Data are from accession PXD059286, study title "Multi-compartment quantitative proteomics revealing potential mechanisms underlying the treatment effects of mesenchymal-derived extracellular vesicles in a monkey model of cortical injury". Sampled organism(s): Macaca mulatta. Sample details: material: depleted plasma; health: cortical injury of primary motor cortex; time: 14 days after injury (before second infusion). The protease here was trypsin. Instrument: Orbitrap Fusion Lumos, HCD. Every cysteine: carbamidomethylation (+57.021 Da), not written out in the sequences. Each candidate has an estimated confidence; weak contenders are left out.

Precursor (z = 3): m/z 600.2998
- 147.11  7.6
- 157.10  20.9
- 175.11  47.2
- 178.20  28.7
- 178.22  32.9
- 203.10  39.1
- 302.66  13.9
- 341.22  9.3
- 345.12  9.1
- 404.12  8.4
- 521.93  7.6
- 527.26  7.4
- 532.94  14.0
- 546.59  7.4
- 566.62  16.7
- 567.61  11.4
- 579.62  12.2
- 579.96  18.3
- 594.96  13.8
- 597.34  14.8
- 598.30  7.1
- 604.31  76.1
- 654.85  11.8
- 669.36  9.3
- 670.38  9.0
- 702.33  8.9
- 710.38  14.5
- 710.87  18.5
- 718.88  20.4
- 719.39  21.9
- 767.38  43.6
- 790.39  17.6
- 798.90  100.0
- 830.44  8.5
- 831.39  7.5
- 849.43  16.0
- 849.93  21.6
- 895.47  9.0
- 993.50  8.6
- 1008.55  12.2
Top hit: TTCQDGKLKYPTCVK, 99%
Mods: only the fixed ones; Formula: C76H127N21O25S2; Calculated monoisotopic mass: 1797.8753 Da; Bond coverage: 10 of 14; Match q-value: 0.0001; Order not shown by the fragments: G6-K7, P11-V14
Labelled peaks:
y(1)	147.11
y(5)	604.31
y(5)++	302.66
y(6)	767.38
y(7)	895.47
y(8)	1008.55
y(10)++	597.34
y(11)++	654.85
y(12)++	718.88
y(13)++	798.90
y(13)+++	532.94
y(14)++	849.43
y(14)+++	566.62
b(2)	203.10
b(10)++	598.30
y(13)-NH3++	790.39
b(3)-H2O	345.12
a(2)	175.11
y(12)++ isotope	719.39
y(14)++ isotope	849.93